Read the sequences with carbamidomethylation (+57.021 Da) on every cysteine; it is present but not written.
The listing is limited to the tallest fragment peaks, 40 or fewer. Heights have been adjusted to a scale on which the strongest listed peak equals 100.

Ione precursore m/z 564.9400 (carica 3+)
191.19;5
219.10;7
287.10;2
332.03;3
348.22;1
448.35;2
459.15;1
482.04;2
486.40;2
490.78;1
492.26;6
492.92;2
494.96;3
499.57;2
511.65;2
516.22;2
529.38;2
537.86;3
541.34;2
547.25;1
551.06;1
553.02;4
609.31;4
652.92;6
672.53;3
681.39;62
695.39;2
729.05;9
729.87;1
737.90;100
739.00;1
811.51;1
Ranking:
1) AFLGSVSNHCAQNCK - 99%
Formula: C69H109N23O23S2 | Theoretical neutral mass: 1691.7508 Da | Bond coverage: 4 of 14 | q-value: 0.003 | Source protein: ER6 protein (Os01g0303800, A0A8J8XI30) | Protein's organism: Oryza sativa | Neutral mass: 1691.798 Da | Order not fixed by the main ion series: A1-F2, V6-K15
Peak identities: 609.31 y10++, 652.92 y11++, 681.39 y12++, 737.90 y13++, 219.10 b2, 729.05 y13-H2O++, 191.19 a2

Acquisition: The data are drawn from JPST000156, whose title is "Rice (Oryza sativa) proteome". The sample under study is from Oryza sativa. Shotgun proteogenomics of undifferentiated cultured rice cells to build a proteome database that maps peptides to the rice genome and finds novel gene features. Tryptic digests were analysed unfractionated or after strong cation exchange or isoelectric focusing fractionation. Sample details: material: undifferentiated cultured cells; extract: tryptic digest; fraction: SCX fraction 5. Digestion protease: trypsin. The experiment used LTQ Orbitrap as its mass spectrometer. Fragment masses are of low resolution, good to about 0.5 m/z.